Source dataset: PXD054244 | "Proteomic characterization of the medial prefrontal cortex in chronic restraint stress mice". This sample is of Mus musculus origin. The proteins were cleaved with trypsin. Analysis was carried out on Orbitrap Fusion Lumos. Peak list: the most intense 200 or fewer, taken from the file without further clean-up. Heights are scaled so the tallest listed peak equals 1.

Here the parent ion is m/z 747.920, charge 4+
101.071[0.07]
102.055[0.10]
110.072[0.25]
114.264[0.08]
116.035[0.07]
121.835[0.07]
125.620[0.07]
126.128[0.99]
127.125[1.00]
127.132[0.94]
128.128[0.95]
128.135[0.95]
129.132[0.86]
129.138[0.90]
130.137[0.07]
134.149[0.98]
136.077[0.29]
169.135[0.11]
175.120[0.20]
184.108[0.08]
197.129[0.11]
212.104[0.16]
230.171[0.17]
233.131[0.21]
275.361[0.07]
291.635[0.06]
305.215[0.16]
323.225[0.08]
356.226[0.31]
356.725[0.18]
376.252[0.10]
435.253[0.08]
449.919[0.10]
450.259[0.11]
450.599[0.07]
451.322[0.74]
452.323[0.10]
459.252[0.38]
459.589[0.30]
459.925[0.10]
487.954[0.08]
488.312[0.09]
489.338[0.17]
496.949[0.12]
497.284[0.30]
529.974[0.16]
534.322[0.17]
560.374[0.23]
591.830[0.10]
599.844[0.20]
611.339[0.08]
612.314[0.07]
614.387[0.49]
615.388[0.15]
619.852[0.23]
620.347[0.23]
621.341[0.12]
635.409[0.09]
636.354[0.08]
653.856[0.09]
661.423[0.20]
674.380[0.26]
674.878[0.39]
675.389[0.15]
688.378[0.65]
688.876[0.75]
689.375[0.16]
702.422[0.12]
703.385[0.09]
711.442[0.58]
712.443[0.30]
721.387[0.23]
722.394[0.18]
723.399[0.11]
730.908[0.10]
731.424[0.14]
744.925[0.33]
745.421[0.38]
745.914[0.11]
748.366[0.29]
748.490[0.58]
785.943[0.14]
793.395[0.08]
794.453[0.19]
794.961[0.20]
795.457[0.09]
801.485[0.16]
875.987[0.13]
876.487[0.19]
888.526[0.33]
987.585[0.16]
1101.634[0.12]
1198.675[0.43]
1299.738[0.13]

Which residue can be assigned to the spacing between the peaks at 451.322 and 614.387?
The gap amounts to 163.065; the matching residue is tyrosine (Y) at residue mass 163.063.

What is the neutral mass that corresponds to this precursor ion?
2987.651 Da, i.e. (m/z − 1.00728) × 4.

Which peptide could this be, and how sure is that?
(tmtpro)-ALATPGHTQGHLVYLLDGEPYK(tmtpro)
Confidence: high, 99%

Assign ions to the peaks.
127.125: reporter ion
126.128: reporter ion
134.149: reporter ion
128.128: reporter ion
128.135: reporter ion
127.132: reporter ion
129.138: reporter ion
129.132: reporter ion
688.876: b11 2+ iso1
451.322: y1
688.378: b11 2+
711.442: y3
614.387: y2
745.421: b12 2+ iso1
459.252: b11 3+
744.925: b12 2+
356.226: y3 2+
459.589: b11 3+ iso1
712.443: y3 iso1
136.077: Imm-Y
110.072: Imm-H
619.852: b10 2+
560.374: b3
661.423: b4
794.961: b13 2+ iso1
876.487: b14 2+ iso1
794.453: b13 2+
356.725: y3 2+ iso1
489.338: b2
689.375: b11 2+ iso2
305.215: tag ion
529.974: b13 3+
615.388: y2 iso1
785.943: b13-NH3 2+
875.987: b14 2+
496.949: b12 3+
376.252: b1
452.323: y1 iso1
459.925: b11 3+ iso2
102.055: Imm-E
795.457: b13 2+ iso2
611.339: b10-NH3 2+
101.071: Imm-Q
130.137: reporter ion

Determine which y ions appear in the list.
y1, y2 and y3.

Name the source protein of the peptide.
Probable thioesterase PNKD (Pnkd, Q69ZP3), residues 223 to 244.